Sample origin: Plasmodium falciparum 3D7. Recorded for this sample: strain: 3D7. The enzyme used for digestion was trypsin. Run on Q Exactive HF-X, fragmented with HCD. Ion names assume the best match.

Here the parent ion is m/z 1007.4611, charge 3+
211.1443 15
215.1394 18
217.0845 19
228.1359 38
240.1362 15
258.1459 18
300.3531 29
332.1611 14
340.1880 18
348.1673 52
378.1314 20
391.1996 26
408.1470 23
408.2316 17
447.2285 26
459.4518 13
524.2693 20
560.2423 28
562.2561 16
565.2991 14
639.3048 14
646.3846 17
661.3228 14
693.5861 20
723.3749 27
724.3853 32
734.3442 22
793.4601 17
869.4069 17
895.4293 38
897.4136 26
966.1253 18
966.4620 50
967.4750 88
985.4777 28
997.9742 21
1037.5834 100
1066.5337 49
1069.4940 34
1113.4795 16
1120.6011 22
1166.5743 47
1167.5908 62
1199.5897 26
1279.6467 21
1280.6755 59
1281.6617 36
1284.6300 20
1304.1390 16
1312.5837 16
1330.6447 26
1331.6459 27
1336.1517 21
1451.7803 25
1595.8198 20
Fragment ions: {"b2": 228.14, "b3": 391.20, "y6": 646.38, "b6": 734.34, "y7": 793.46, "y9": 1037.58, "b9": 1113.48, "y10-NH3": 1167.59, "y11-NH3": 1330.64, "y11-NH3 isotope": 1331.65}
Interpretation: NLYEDVYSEEKGDMYM[Oxidation]PFFTVLGTR
Estimated confidence: 60%
Could also be: NLYEDVYSEEKGDM[Oxidation]YMPFFTVLGTR (25%)
Too few site-determining ions to place the modification firmly.
Taxon: Plasmodium falciparum